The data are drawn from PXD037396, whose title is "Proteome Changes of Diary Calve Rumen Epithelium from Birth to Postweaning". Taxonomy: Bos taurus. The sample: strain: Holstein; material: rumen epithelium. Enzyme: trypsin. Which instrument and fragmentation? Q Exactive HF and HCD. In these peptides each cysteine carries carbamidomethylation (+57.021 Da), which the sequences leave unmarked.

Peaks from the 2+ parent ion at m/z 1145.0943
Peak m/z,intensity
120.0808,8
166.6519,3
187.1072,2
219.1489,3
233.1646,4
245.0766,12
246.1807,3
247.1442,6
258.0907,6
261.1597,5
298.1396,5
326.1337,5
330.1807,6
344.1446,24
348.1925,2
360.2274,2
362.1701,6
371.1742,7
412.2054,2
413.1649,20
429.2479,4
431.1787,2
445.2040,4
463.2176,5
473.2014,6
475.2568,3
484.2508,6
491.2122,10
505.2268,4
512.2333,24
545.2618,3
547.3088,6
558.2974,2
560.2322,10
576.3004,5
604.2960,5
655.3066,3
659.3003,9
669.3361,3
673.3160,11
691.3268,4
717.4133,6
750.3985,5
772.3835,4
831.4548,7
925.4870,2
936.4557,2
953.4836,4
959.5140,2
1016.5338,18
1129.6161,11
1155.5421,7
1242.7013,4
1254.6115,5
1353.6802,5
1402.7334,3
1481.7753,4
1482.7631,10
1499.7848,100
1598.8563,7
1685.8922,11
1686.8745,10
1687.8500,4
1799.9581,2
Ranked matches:
* EDVFLSVPCILGQNGISDVVK (very strong)
Theoretical neutral mass: 2288.1722 Da
Share of listed intensity explained: 71%
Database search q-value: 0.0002
Order not fixed by the main ion series: E1-D2, G15-I16, S17-V19, V20-K21
Assignments: 120.0808 = imm. F | 187.1072 = internal SV | 219.1489 = internal VF-CO | 233.1646 = internal FL-CO | 245.0766 = b2 | 246.1807 = y2 | 247.1442 = internal VF | 258.0907 = internal PC | 261.1597 = internal FL | 326.1337 = b3-H2O | 330.1807 = internal FLS-H2O | 344.1446 = b3 | 348.1925 = internal FLS | 360.2274 = internal VFL | 362.1701 = internal DVF | 371.1742 = internal PCI | 463.2176 = a4 | 473.2014 = b4-H2O | 475.2568 = internal DVFL | 491.2122 = b4 | 547.3088 = y5 | 576.3004 = a5 | 604.2960 = b5 | 669.3361 = internal PCILGQ | 673.3160 = b6-H2O | 691.3268 = b6 | 717.4133 = y7 | 750.3985 = y14++ | 772.3835 = b7-H2O | 831.4548 = y8 | 959.5140 = y9 | 1016.5338 = y10 | 1129.6161 = y11 | 1242.7013 = y12 | 1402.7334 = y13 | 1481.7753 = y14-H2O | 1482.7631 = y14-NH3 | 1499.7848 = y14 | 1598.8563 = y15 | 1685.8922 = y16